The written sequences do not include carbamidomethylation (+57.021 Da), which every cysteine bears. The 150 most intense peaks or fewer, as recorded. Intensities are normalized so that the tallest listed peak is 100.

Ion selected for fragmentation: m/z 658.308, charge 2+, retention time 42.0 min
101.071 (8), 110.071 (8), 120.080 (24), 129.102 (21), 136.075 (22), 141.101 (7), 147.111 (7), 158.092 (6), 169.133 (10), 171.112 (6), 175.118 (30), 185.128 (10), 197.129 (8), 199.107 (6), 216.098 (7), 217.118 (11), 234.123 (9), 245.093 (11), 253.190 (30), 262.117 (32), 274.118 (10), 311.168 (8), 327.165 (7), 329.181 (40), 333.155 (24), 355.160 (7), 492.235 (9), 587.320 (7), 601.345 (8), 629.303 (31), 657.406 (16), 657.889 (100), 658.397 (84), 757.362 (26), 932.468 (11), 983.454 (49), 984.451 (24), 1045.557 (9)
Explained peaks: y1 +R 175.12, y5 629.30, y7 +GA 757.36, y9 +PE 983.45, y9++ 492.24, b2 +NF 262.12, b3 +A 333.16, y1-NH3 158.09, b2-NH3 245.09, a2 234.12, int APEG 355.16, imm F 120.08, y9 13C 984.45
Proposed peptides:
* NFAPEGAPPMER 0.90
PTMs: none
Molecular formula: C57H86N16O18S
Calculated monoisotopic mass: 1314.6027 Da
Intensity explained: 38%

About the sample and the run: The sample under study is from Phaeocystis antarctica. The proteins underwent trypsin digestion. Instrument | Q Exactive.